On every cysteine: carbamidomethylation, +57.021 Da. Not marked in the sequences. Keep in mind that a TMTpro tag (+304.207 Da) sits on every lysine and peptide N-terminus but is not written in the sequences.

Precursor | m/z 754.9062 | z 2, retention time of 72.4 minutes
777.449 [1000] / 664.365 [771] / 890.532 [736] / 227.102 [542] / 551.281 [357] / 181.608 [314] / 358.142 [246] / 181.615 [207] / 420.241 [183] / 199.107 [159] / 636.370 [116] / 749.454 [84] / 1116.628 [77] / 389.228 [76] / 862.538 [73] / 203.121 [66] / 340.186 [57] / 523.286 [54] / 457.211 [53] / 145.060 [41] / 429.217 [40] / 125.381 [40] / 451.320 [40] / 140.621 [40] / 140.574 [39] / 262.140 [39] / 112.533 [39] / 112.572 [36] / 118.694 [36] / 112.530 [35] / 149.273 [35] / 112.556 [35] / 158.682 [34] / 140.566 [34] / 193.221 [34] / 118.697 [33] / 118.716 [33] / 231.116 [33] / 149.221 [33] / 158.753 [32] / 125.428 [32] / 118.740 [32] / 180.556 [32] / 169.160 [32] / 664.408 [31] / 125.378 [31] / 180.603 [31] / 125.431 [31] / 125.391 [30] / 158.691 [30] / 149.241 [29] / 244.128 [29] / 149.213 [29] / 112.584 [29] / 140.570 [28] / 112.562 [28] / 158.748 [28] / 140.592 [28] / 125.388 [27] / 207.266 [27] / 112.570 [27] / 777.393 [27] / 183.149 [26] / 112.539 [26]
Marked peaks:
y3 +VGS	262.140
b1 +D	420.241
b2 +M	551.281
b3 +I	664.365
b4 +I	777.449
b5 +L	890.532
b7 +PE	1116.628
y2-H2O	145.060
y3-H2O	244.128
a2	523.286
a3	636.370
a4	749.454
a5	862.538
internal-PE-CO	199.107
internal-MV-CO	203.121
internal-PE	227.102
internal-MV	231.116
internal-LPE	340.186
internal-PEM	358.142
internal-PEMV	457.211
Candidate: DMIILPEMVGS, 99%
Modifications: only the fixed ones
Intensity explained: 71%
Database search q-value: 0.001
Source protein: Small ribosomal subunit protein uS19 (RPS15, P62841)
Specificity: one end was not made by the enzyme
Residues the ladder does not order: P6-E7, V9-S11

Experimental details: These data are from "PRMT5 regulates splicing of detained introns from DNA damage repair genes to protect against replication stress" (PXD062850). The sample analysed here came from Homo sapiens. Urea lysis, reduction and alkylation, chloroform-methanol precipitation, LysC/trypsin digestion, TMT labelling, basic pH reversed-phase fractionation (96 concatenated to 24, 12 analysed), LC-MS/MS on Orbitrap Eclipse. Recorded for this sample: material: Merkel cell carcinoma cells. Cleavage enzyme: trypsin. Measured on Orbitrap Eclipse (HCD).